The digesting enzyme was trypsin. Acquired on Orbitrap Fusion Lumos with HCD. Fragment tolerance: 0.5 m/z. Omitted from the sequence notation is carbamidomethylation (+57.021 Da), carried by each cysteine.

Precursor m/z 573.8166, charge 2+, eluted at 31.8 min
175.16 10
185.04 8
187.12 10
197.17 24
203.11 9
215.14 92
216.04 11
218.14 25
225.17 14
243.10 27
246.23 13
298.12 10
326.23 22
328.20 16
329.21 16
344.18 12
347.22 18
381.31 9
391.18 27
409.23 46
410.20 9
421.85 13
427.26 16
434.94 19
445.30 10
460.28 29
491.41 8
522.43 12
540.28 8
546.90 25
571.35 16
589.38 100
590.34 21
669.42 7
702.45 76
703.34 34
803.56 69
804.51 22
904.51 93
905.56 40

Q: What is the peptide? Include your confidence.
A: ELTTIELEAK (very strong)

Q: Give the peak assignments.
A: 218.14 [y2]; 347.22 [y3]; 460.28 [y4]; 589.38 [y5]; 702.45 [y6]; 803.56 [y7]; 904.51 [y8]; 243.10 [b2]; 344.18 [b3]; 445.30 [b4]; 329.21 [y3-H2O]; 571.35 [y5-H2O]; 225.17 [b2-H2O]; 326.23 [b3-H2O]; 427.26 [b4-H2O]; 540.28 [b5-H2O]; 669.42 [b6-H2O]; 215.14 [a2]; 590.34 [y5 13C]; 703.34 [y6 13C]; 804.51 [y7 13C]; 905.56 [y8 13C]

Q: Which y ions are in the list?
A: y2, y3, y4, y5, y6, y7 and y8.

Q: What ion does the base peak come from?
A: m/z 589.38 is identified as y5, representing the last 5 residues (ELEAK), charge 1+.

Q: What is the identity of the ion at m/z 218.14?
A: m/z 218.14 is y2: the last 2 residues (AK), charge 1+.

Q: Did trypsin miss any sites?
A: No missed cleavages.